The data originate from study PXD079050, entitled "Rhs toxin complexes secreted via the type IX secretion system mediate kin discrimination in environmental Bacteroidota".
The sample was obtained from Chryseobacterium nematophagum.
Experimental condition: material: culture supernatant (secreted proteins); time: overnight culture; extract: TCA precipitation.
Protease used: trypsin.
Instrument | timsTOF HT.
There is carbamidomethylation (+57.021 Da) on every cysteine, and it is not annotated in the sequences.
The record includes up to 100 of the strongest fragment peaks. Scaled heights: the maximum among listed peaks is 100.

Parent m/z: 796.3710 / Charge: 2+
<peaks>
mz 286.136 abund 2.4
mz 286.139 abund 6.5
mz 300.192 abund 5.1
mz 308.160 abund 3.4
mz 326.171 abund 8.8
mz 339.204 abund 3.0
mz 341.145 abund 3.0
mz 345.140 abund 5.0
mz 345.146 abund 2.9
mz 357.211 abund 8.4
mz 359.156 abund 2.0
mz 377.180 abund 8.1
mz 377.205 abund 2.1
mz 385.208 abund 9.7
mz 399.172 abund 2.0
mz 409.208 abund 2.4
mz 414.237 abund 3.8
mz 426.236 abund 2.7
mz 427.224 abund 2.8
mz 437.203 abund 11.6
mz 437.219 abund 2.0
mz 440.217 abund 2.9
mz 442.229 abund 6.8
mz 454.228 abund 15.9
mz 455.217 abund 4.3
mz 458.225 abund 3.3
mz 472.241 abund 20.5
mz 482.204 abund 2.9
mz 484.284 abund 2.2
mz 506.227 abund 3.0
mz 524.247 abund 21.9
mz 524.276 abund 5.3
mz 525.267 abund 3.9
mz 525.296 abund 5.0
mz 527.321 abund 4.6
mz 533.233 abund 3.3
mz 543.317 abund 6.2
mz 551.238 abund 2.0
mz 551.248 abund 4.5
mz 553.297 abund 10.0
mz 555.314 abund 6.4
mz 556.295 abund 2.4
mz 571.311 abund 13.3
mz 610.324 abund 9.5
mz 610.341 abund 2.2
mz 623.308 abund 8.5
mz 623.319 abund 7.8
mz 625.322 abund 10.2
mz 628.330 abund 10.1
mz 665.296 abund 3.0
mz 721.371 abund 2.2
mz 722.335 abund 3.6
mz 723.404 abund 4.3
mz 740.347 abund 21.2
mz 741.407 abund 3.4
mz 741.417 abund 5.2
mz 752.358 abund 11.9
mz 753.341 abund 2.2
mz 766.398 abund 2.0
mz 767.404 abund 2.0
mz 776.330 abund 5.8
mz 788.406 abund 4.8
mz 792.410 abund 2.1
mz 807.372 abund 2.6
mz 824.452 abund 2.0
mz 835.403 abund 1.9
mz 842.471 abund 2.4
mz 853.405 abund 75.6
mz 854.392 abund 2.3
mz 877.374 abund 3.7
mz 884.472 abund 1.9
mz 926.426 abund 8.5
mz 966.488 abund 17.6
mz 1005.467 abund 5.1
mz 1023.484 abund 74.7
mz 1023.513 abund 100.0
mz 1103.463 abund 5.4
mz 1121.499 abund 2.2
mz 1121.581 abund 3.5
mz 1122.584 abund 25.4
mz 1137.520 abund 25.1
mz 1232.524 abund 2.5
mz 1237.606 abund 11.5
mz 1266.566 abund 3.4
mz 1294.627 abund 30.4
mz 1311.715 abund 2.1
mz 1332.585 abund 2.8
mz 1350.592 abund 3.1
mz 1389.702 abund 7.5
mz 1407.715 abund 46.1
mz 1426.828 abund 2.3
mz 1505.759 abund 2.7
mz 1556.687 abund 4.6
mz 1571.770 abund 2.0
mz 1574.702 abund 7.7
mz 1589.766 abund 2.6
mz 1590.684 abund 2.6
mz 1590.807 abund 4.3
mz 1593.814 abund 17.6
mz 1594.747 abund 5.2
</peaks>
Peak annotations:
y3 +ETK 377.205
y4 +F 524.276
y5 +T 625.322
y6 +D 740.347
y7 +W 926.426
y8 +P 1023.484
y9 +N 1137.520
y10 +E 1266.566
b3 +[Gln->pyro-Glu]-QLT 326.171
b4 +E 455.217
y6-H2O 722.335
y8-H2O 1005.467
y11-NH3 1350.592
b3-H2O 308.160
b4-H2O 437.203
b5-H2O 551.248
int ENP 341.145
int TEN 345.140
int LTEN 458.225
int PWDTFE 776.330
Peptide: [Gln->pyro-Glu]-QLTENPWDTFETK
Conf.: 99%
Other possibilities: none close
Calculated mass: 1590.7202 Da
Cleavages seen: 8 of 12
Species: Chryseobacterium nematophagum